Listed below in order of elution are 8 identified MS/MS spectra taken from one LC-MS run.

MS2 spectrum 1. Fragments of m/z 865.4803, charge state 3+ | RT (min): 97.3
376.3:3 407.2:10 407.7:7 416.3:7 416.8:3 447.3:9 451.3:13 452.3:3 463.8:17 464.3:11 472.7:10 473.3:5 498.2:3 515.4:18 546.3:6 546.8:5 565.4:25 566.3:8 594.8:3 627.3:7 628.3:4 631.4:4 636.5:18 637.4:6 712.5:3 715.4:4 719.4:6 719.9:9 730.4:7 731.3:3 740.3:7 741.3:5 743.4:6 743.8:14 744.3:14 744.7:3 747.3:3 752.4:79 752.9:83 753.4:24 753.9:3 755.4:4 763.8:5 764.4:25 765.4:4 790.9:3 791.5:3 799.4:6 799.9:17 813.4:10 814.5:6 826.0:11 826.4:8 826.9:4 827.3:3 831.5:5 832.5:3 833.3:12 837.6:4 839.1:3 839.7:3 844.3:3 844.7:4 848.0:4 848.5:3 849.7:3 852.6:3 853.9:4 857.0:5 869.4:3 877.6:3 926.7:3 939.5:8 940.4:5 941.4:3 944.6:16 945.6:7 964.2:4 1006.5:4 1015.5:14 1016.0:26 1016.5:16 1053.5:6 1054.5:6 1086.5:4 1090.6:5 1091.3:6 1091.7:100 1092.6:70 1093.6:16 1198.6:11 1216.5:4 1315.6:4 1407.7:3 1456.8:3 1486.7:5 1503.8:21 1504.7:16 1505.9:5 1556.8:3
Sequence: [TMTpro]-AAPSVTLFPPSSEELQANK[TMTpro] (99%)
PTMs: a TMTpro tag on the N-terminus and a TMTpro tag on K19
Chemical formula: C104[13C]14H190N24[15N]4O36
Bond coverage: 12 of 18
Peak labels: 451.3 = y1 | 565.4 = y2 | 636.5 = y3 | 764.4 = y4 | 877.6 = y5 | 1503.8 = y11 | 752.9 = y11^2+ | 826.0 = y12^2+ | 376.3 = b1 | 447.3 = b2 | 631.4 = b4 | 831.5 = b6 | 944.6 = b7 | 1091.7 = b8 | 594.8 = b9^2+ | 1016.0 = b17^2+ | 813.4 = b6-H2O | 743.8 = y11-NH3^2+ or y11-H2O^2+ | 452.3 = y1 iso1 | 566.3 = y2 iso1 | 637.4 = y3 iso1 | 765.4 = y4 iso1 | 814.5 = b6-H2O iso1 | 832.5 = b6 iso1 | 945.6 = b7 iso1 | 1092.6 = b8 iso1 | 1504.7 = y11 iso1

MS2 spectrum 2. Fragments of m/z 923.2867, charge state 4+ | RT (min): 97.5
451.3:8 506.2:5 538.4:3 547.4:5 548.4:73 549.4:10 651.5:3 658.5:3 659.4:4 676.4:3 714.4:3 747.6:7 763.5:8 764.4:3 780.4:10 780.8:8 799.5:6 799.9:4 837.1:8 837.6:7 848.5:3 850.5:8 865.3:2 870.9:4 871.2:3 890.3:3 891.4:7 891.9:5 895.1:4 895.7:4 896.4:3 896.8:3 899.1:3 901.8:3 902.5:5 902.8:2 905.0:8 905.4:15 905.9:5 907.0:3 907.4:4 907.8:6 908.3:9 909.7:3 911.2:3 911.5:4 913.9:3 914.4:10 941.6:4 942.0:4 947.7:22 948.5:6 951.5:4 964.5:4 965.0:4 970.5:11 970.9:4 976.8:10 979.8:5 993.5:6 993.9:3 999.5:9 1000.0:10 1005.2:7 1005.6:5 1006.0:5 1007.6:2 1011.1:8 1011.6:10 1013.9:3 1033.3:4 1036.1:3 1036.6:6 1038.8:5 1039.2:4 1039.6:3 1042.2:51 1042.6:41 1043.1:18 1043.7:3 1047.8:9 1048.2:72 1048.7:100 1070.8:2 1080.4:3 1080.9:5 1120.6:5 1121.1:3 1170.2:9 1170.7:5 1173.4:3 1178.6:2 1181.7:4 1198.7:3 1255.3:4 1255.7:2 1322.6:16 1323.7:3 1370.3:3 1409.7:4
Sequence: [TMTpro]-K[TMTpro]EQTIEIK[TMTpro]EEVVGLTETSSQPK[TMTpro] (99%)
PTMs: a TMTpro tag on the N-terminus, a TMTpro tag on K1, a TMTpro tag on K8 and a TMTpro tag on K22
Chemical formula: C138[13C]28H281N31[15N]8O52
Bond coverage: 7 of 21
Species: Homo sapiens
Peak labels: 451.3 = y1 | 548.4 = y2 | 763.5 = y4 | 850.5 = y5 | 951.5 = y6 | 1181.7 = y8 | 1170.2 = b12^2+ | 780.8 = b12^3+ | 947.7 = b17^3+ | 1048.7 = b20^3+ | 976.8 = b18^3+ or b3-H2O | 549.4 = y2 iso1 | 764.4 = y4 iso1

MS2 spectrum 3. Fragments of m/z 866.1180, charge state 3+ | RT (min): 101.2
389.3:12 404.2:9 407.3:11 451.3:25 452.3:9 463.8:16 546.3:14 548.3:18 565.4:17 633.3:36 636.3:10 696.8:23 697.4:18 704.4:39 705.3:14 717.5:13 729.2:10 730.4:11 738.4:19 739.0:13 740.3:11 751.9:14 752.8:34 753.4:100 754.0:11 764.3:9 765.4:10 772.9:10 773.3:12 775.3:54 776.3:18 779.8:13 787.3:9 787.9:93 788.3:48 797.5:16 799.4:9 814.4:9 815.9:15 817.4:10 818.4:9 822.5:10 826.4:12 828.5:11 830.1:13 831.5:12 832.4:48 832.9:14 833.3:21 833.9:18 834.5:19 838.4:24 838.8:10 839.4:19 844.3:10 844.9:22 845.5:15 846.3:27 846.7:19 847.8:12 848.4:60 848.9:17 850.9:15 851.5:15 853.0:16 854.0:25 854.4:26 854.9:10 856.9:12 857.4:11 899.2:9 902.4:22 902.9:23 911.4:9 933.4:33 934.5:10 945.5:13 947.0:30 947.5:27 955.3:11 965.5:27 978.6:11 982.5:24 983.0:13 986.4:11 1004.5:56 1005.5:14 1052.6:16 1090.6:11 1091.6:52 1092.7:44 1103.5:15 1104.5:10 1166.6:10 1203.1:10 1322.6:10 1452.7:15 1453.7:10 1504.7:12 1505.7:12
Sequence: [TMTpro]-VLSLTM[Oxidation]SPDGATVASAAADETLR (99%)
PTMs: a TMTpro tag on the N-terminus and oxidation on M6
Chemical formula: C103[13C]7H187N27[15N]2O40S
Bond coverage: 13 of 22
Species: Homo sapiens
Peak labels: 389.3 = y3 | 633.3 = y5 | 704.4 = y6 | 775.3 = y7 | 846.3 = y8 | 933.4 = y9 | 1004.5 = y10 | 1103.5 = y11 | 773.3 = y16^2+ | 404.2 = b1 | 717.5 = b4 | 965.5 = b6 | 696.8 = b11^2+ | 832.4 = b14^2+ | 911.4 = b16^2+ | 947.0 = b17^2+ | 982.5 = b18^2+ | 986.4 = y10-H2O | 787.9 = b13-H2O^2+ | 705.3 = y6 iso1 | 776.3 = y7 iso1 | 934.5 = y9 iso1 | 1005.5 = y10 iso1

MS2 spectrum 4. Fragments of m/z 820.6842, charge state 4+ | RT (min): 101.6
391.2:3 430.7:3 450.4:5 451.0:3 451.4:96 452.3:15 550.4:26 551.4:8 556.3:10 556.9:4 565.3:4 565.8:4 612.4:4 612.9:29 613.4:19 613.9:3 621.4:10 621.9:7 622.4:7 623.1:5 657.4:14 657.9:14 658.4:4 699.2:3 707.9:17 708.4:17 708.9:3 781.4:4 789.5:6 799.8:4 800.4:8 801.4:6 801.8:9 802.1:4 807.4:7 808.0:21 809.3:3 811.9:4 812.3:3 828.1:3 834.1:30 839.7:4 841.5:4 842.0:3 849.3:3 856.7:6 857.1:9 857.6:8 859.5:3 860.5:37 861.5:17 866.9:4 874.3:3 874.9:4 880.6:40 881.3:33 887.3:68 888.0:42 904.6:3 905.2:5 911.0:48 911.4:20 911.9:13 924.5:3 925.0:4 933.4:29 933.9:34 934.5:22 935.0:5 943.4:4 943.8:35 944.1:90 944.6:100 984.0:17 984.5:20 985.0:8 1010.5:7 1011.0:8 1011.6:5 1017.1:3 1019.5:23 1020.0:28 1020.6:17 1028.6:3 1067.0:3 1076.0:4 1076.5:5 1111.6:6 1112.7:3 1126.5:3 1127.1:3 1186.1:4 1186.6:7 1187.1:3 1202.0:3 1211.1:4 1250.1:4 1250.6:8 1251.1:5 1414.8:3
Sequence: [TMTpro]-IIEEAPATIATPAVFEHM[Oxidation]EQC[Carbamidomethyl]AVK[TMTpro] (99%)
PTMs: a TMTpro tag on the N-terminus, oxidation on M18, carbamidomethylation on C21 and a TMTpro tag on K24
Chemical formula: C133[13C]14H237N31[15N]4O44S2
Bond coverage: 10 of 23
Species: Homo sapiens
Peak labels: 451.4 = y1 | 550.4 = y2 | 621.4 = y3 | 781.4 = y4 | 933.9 = y13^2+ | 984.5 = y14^2+ | 1020.0 = y15^2+ | 789.5 = b4 | 860.5 = b5 | 1028.6 = b7 | 657.4 = b10^2+ | 1414.8 = b11 | 1250.6 = b20^2+ | 1111.6 = b8-H2O | 452.3 = y1 iso1 | 551.4 = y2 iso1 | 861.5 = b5 iso1 | 1112.7 = b8-H2O iso1

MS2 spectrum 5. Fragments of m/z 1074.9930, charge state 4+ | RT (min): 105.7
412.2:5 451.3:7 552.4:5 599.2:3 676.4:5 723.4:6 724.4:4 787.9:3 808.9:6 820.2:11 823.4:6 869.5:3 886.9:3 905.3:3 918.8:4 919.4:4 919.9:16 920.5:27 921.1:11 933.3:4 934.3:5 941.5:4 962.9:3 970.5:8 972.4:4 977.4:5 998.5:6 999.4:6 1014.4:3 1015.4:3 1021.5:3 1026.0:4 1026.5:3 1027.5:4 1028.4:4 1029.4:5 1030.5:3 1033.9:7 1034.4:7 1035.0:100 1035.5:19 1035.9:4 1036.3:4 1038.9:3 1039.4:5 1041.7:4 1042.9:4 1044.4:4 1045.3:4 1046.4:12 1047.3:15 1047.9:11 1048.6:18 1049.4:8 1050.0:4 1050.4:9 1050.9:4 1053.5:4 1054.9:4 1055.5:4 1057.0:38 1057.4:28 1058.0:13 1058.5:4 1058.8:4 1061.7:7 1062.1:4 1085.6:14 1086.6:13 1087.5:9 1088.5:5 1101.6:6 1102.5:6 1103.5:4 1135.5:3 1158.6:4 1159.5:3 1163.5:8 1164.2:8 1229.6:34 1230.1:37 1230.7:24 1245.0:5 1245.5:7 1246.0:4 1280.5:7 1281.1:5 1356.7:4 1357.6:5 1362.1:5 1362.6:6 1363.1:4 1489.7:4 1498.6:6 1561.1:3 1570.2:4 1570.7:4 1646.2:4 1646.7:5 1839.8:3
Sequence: [TMTpro]-LSGNM[Oxidation]FSTGSGNTYAYGVMDSGYRPNLSPEEAYDLGR (98%)
PTMs: a TMTpro tag on the N-terminus and oxidation on M5
Chemical formula: C179[13C]7H279N47[15N]2O64S2
Bond coverage: 8 of 36
Species: Homo sapiens
Peak labels: 1085.6 = y19^2+ | 1163.5 = y21^2+ | 1245.0 = y22^2+ | 1280.5 = y23^2+ | 1362.1 = y24^2+ | 1570.2 = y29^2+ | 1047.3 = y29^3+ | 970.5 = b6 | 1057.4 = b7 | 1158.6 = b8 | 1159.5 = b8 iso1

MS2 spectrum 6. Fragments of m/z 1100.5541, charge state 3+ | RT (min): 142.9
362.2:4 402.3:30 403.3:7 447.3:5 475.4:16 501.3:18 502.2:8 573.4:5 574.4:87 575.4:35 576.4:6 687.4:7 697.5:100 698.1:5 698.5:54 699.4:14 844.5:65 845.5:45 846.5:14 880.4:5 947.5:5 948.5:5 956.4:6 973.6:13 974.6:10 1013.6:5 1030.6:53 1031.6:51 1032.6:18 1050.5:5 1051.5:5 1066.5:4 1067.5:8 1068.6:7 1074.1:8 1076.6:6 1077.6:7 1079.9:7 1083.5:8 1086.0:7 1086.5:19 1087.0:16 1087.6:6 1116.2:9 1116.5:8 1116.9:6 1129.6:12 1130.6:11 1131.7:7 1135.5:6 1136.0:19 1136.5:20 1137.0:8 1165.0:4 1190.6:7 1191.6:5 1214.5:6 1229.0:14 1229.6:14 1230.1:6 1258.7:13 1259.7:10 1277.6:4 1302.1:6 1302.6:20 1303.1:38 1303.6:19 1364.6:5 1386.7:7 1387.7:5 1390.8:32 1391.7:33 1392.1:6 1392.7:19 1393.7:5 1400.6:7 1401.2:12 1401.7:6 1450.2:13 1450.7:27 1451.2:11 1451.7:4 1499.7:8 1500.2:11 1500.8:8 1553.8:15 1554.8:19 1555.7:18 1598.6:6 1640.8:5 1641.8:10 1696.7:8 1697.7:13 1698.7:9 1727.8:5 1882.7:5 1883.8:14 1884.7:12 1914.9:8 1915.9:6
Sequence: [TMTpro]-GLVPM[Oxidation]EENSIYSSWQEVGEFPVVVQR (99%)
PTMs: a TMTpro tag on the N-terminus and oxidation on M5
Chemical formula: C142[13C]7H228N34[15N]2O46S
Bond coverage: 20 of 25
Species: Homo sapiens
Peak labels: 402.3 = y3 | 501.3 = y4 | 697.5 = y6 | 844.5 = y7 | 973.6 = y8 | 1030.6 = y9 | 1129.6 = y10 | 1258.7 = y11 | 1386.7 = y12 | 362.2 = b1 | 475.4 = b2 | 574.4 = b3 | 947.5 = b6 | 1076.6 = b7 | 1190.6 = b8 | 1277.6 = b9 | 1390.8 = b10 | 1553.8 = b11 | 1640.8 = b12 | 1727.8 = b13 | 1086.5 = b16^2+ | 1136.0 = b17^2+ | 1229.0 = b19^2+ | 1302.6 = b20^2+ | 1450.2 = b23^2+ | 1013.6 = y9-NH3 | 948.5 = b14-H2O^2+ | 447.3 = a2 | 403.3 = y3 iso1 | 502.2 = y4 iso1 | 575.4 = b3 iso1 | 845.5 = y7 iso1 | 1191.6 = b8 iso1 | 1387.7 = y12 iso1

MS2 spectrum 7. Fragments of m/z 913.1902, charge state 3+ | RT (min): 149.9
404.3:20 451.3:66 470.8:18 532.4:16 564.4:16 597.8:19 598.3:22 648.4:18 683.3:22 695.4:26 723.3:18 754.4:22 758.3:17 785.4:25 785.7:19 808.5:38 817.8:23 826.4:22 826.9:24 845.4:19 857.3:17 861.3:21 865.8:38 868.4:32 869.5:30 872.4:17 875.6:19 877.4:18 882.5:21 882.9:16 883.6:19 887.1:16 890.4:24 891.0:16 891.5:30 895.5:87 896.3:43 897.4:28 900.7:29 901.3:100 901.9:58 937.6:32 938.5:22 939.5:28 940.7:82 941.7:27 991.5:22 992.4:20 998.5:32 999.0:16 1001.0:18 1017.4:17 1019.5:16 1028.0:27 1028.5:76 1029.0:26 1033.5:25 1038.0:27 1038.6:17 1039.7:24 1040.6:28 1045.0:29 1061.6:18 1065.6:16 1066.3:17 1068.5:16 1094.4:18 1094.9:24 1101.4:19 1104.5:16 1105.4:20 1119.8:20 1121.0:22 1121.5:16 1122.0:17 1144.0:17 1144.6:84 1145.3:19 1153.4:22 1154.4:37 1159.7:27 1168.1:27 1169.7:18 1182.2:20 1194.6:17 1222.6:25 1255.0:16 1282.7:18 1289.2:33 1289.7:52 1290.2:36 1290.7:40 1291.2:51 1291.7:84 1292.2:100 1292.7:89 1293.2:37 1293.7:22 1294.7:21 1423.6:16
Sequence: [TMTpro]-VQYLEQEVEEFVGK[TMTpro]K[TMTpro] (99%)
PTMs: a TMTpro tag on the N-terminus, a TMTpro tag on K14 and a TMTpro tag on K15
Chemical formula: C107[13C]21H204N22[15N]6O36
Bond coverage: 10 of 14
Species: Homo sapiens
Peak labels: 451.3 = y1 | 940.7 = y3 | 1039.7 = y4 | 901.3 = y10^2+ | 404.3 = b1 | 532.4 = b2 | 695.4 = b3 | 808.5 = b4 | 937.6 = b5 | 1065.6 = b6 | 1194.6 = b7 | 597.8 = b7^2+ | 1144.6 = b14^2+ | 865.8 = y2-H2O | 938.5 = b5 iso1 | 941.7 = y3 iso1

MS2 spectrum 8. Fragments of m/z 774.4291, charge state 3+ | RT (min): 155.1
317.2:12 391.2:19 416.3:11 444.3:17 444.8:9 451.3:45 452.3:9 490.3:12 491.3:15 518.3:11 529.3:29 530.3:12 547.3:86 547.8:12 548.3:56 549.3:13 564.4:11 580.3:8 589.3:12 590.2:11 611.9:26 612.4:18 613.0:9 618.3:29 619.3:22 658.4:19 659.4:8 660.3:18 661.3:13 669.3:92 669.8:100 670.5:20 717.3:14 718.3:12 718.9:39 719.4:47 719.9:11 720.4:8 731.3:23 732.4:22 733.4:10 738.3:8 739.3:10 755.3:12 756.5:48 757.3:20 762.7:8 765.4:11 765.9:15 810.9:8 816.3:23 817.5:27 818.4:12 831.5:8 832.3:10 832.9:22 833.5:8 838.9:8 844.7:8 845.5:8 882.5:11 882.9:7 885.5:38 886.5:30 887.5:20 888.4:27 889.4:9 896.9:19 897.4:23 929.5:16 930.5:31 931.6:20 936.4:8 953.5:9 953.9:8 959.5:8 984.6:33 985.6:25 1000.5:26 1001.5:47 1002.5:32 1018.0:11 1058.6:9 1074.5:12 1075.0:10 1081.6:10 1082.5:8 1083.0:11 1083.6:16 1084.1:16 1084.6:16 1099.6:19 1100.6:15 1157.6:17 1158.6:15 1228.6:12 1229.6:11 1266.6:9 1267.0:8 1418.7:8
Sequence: [TMTpro]-RGDVTFLEDVLNEIQLR (99%)
PTMs: a TMTpro tag on the N-terminus
Chemical formula: C96[13C]7H170N26[15N]2O32
Bond coverage: 9 of 16
Species: Homo sapiens
Peak labels: 416.3 = y3 | 529.3 = y4 | 658.4 = y5 | 885.5 = y7 | 984.6 = y8 | 1099.6 = y9 | 1228.6 = y10 | 844.7 = y14^2+ | 518.3 = b2 | 317.2 = b3^2+ | 547.3 = b7^2+ | 611.9 = b8^2+ | 669.8 = b9^2+ | 719.4 = b10^2+ | 896.9 = b13^2+ | 953.5 = b14^2+ | 1418.7 = b10-H2O | 490.3 = a2 | 530.3 = y4 iso1 | 659.4 = y5 iso1 | 985.6 = y8 iso1 | 1100.6 = y9 iso1 | 1229.6 = y10 iso1

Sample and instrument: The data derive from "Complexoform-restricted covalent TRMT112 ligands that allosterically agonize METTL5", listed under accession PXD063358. The biological material was derived from Homo sapiens. Sample conditions: strain: Ramos; material: cells; extract: streptavidin enrichment of probe-labelled proteins (protein-directed ABPP); method: TMT multiplex, MS3, Orbitrap; multiplexed conditions: DMSO or competitors FWG-1A, FWG-1B, FWG-2A, FWG-2B (50 µM, 3 h) followed by alkyne probes FWG-3A, FWG-3B, FWG-4A, FWG-4B (10 µM, 1 h); fraction: 07. The enzyme used for digestion was trypsin. MS2 fragmentation method: CID. Expect fragment mass errors of up to 0.5 m/z.